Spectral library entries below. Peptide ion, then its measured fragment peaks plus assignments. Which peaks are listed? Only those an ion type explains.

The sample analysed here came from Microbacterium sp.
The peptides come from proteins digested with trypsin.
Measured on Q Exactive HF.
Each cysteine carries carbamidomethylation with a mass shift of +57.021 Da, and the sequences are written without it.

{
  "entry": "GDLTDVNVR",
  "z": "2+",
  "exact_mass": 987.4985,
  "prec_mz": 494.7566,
  "msms": [[74.061, 5, "imm T"], [86.097, 100, "imm L/I"], [145.061, 8, "a_2"], [173.057, 5, "b_2"], [175.118, 5, "y_1"], [215.140, 8, "internal LT"], [388.231, 6, "y_3"], [487.298, 34, "y_4"], [602.323, 43, "y_5"], [703.375, 53, "y_6"]]
}
How sure: 99%

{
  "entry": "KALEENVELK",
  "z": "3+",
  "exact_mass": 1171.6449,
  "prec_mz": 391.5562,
  "msms": [[84.045, 58, "imm E-H2O"], [84.081, 100, "imm K-NH3"], [86.097, 45, "imm L/I"], [87.056, 24, "imm N"], [101.108, 5, "a_1"], [102.055, 80, "imm E"], [129.102, 91, "y_1-H2O"], [130.086, 42, "y_1-NH3"], [147.113, 76, "y_1"], [157.134, 4, "internal AL-CO"], [182.129, 5, "b_2-H2O"], [185.129, 5, "internal AL"], [200.140, 16, "b_2"], [213.124, 7, "b_4-NH3^2+"], [214.118, 3, "internal NV"], [215.139, 4, "internal LE-CO"], [229.119, 10, "internal VE"], [242.187, 4, "y_2-H2O"], [243.134, 6, "internal LE"], [260.197, 59, "y_2"], [295.214, 16, "b_3-H2O"], [313.222, 27, "b_3"], [343.163, 5, "internal ENV"], [371.228, 56, "y_3-H2O"], [389.236, 22, "y_3"], [424.256, 12, "b_4-H2O"], [442.266, 12, "b_4"], [488.310, 17, "y_4"], [571.308, 6, "b_5"], [585.326, 13, "y_5-NH3"], [602.354, 11, "y_5"], [668.329, 13, "b_6-NH3"], [685.351, 5, "b_6"], [714.360, 4, "y_6-NH3"]]
}
How sure: 99%

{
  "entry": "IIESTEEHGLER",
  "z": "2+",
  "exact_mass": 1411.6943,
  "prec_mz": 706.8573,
  "msms": [[175.118, 15, "y_1"], [199.181, 100, "a_2"], [227.176, 36, "b_2"], [474.268, 16, "y_4"], [611.325, 22, "y_5"], [740.369, 13, "y_6"], [970.452, 23, "y_8"], [1057.485, 59, "y_9"], [1168.513, 17, "y_10-H2O"], [1186.525, 93, "y_10"]]
}
How sure: 99%